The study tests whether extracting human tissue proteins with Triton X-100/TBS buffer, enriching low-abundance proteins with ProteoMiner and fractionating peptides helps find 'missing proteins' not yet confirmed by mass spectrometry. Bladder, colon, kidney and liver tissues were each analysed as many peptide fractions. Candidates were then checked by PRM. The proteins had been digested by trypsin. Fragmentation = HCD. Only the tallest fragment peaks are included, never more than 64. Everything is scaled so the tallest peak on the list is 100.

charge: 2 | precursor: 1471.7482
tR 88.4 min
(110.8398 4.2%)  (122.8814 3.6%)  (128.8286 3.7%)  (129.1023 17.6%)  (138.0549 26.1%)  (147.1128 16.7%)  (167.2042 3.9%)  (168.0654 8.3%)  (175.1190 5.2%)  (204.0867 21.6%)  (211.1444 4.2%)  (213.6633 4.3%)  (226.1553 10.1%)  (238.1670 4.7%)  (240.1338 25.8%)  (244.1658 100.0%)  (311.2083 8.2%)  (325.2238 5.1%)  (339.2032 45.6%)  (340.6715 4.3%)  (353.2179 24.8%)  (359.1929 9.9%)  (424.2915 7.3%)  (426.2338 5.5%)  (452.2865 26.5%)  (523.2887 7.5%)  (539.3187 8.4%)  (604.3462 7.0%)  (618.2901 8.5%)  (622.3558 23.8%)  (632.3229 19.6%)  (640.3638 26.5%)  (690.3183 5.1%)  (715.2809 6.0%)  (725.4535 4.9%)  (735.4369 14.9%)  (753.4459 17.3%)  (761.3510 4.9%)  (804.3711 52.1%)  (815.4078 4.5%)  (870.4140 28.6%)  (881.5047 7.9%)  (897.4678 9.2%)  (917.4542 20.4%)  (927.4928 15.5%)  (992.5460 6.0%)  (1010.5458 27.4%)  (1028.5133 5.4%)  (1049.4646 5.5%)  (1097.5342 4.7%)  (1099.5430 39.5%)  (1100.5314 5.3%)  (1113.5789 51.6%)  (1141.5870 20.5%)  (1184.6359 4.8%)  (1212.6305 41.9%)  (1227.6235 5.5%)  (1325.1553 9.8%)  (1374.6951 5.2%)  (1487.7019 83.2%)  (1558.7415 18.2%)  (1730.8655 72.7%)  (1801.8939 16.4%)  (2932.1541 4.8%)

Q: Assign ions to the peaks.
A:
y1 +K 147.1128
y2 +P 244.1658
y3 +D 359.1929
y6 +SSV 632.3229
y8 +GD 804.3711
y9 +I 917.4542
y11 +PV 1113.5789
y12 +N 1227.6235
y13 +F 1374.6951
y17 1730.8655
y18 +A 1801.8939
b2 +LP 211.1444
b4 +AA 353.2179
b5 +V 452.2865
b6 +S 539.3187
b7 +T 640.3638
b8 +L 753.4459
b9 +Q 881.5047
b10 +E 1010.5458
b11 +M 1141.5870
b12 +A 1212.6305
y1-H2O 129.1023
y2-H2O 226.1553
b7-H2O 622.3558
b8-H2O 735.4369
b10-H2O 992.5460
a4 325.2238
a5 424.2915
a8 725.4535
a12 1184.6359
internal PAA 240.1338
internal PAAV 339.2032
internal PAAVS 426.2338
internal PGTTFN 618.2901

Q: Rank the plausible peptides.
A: LPAAVSTLQEMAPGTTFNPVIGDSSVDPK, probability 0.99

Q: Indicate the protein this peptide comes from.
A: 2-oxoadipate dehydrogenase complex component E1 (DHTKD1, Q96HY7), residues 772 to 800.